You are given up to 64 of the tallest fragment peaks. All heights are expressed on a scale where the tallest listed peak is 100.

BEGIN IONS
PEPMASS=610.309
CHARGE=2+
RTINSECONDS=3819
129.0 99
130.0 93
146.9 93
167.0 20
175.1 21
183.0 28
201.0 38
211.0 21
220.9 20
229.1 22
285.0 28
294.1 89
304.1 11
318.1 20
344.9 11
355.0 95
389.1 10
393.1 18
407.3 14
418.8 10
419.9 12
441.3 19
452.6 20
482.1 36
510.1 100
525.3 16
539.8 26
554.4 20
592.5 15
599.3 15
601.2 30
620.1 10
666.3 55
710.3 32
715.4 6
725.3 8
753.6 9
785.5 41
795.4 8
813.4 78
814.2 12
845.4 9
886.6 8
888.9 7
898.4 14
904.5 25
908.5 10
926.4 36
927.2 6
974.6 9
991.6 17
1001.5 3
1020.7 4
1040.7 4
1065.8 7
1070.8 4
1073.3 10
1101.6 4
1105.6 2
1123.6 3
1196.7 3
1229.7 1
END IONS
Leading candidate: (+26)-DSSGHVGFIFK
Assignment confidence: fairly confident
Explained intensity: 57%
Organism: Danio rerio
Observed mass: 1218.603 Da
Stretches of unproven order: G4-H5, V6-G7
Interpreted peaks: 129.0: y1-H2O; 146.9: y1; 201.0: a2; 211.0: b2-H2O; 229.1: b2; 294.1: y2; 389.1: y3-H2O; 407.3: y3; 510.1: b5; 539.8: y10²⁺; 554.4: y4; 601.2: p-H2O²⁺; 666.3: b7; 710.3: y6; 795.4: b8-H2O; 813.4: b8; 814.2: b8 13C; 898.4: a9; 904.5: y8; 908.5: b9-H2O; 926.4: b9; 927.2: b9 13C; 974.6: y9-NH3; 991.6: y9

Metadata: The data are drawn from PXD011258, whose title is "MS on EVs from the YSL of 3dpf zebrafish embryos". Material from Danio rerio was analysed. The digestion used trypsin. Instrument = LTQ Orbitrap; fragmentation = HCD. MS2 resolution: low (0.5 m/z tolerance).